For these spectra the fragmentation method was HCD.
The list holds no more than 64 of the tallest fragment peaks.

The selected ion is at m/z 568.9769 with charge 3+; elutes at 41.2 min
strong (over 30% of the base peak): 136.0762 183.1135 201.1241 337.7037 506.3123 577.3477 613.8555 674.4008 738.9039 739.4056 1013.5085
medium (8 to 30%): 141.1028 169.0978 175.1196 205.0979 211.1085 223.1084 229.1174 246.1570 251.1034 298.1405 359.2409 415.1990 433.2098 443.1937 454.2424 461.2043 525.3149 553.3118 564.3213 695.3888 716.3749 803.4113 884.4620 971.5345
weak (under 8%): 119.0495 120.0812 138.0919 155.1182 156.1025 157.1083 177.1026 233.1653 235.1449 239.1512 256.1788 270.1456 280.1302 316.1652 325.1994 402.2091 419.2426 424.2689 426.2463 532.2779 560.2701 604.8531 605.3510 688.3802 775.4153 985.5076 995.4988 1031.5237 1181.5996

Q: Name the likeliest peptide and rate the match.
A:
1. Q[+0.9840]VSYVRPAEPAFLAR, 99%

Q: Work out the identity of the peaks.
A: 175.1196 y1+ | 246.1570 y2+ | 359.2409 y3+ | 506.3123 y4+ | 577.3477 y5+ | 674.4008 y6+ | 337.7037 y6++ | 971.5345 y9+ | 564.3213 y10++ | 613.8555 y11++ | 695.3888 y12++ | 738.9039 y13++ | 229.1174 b2+ | 1031.5237 b9+ | 157.1083 y1-H2O+ | 604.8531 y11-H2O++ | 211.1085 b2-H2O+ | 298.1405 b3-H2O+ | 461.2043 b4-H2O+ | 560.2701 b5-H2O+ | 716.3749 b6-H2O+ | 884.4620 b8-H2O+ | 1013.5085 b9-H2O+ | 1181.5996 b11-H2O+ | 201.1241 a2+ | 141.1028 PA-CO internal | 169.0978 PA internal | 223.1084 SY-CO internal | 251.1034 SY internal | 256.1788 VR internal | 316.1652 PAF internal | 325.1994 RPA internal | 419.2426 YVR internal | 424.2689 VRPA internal | 454.2424 RPAE internal | 120.0812 immonium F | 136.0762 immonium Y | 739.4056 y13++ iso1